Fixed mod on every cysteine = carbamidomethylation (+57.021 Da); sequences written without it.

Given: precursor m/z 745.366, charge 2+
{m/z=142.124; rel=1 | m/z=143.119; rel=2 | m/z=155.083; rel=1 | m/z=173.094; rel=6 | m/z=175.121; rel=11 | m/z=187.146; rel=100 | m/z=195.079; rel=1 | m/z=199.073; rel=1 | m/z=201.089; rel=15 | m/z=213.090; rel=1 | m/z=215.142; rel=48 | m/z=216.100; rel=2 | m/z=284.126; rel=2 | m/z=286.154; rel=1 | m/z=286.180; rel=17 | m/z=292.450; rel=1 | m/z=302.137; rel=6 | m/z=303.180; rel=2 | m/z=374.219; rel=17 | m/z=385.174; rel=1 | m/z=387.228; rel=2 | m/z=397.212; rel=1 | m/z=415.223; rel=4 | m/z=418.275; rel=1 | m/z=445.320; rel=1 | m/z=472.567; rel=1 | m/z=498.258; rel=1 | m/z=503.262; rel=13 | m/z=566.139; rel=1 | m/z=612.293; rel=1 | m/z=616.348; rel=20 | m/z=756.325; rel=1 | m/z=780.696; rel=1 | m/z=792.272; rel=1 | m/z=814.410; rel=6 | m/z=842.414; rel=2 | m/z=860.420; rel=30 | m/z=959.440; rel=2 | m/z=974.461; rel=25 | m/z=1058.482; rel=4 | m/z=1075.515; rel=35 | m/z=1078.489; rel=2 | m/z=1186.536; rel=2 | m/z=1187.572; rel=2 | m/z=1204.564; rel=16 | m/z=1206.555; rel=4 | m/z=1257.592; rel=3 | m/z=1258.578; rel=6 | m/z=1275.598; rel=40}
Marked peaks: 173.09 is internal AE-CO | 175.12 is y1+ | 187.15 is a2+ | 201.09 is internal AE | 215.14 is b2+ | 216.10 is internal TN | 284.13 is internal AET-H2O | 286.15 is y2-NH3+ | 286.18 is b3+ | 302.14 is internal AET | 303.18 is y2+ | 374.22 is y3+ | 387.23 is a4+ | 397.21 is b4-H2O+ | 415.22 is b4+ | 498.26 is b5-H2O+ | 503.26 is y4+ | 616.35 is y5+ | 842.41 is y7-H2O+ | 860.42 is y7+ | 974.46 is y8+ | 1058.48 is y9-NH3+ | 1075.52 is y9+ | 1186.54 is y10-H2O+ | 1204.56 is y10+ | 1257.59 is y11-H2O+ | 1258.58 is y11-NH3+ | 1275.60 is y11+
Assignment: TIAETNN(+0.98)ELEAQR
ID confidence: secure, 98%
Elemental formula: C60H100N18O26; Taxon: Homo sapiens; Observed mass: 1488.717 Da

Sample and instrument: Taxonomy: Homo sapiens. The method of fragmentation was HCD.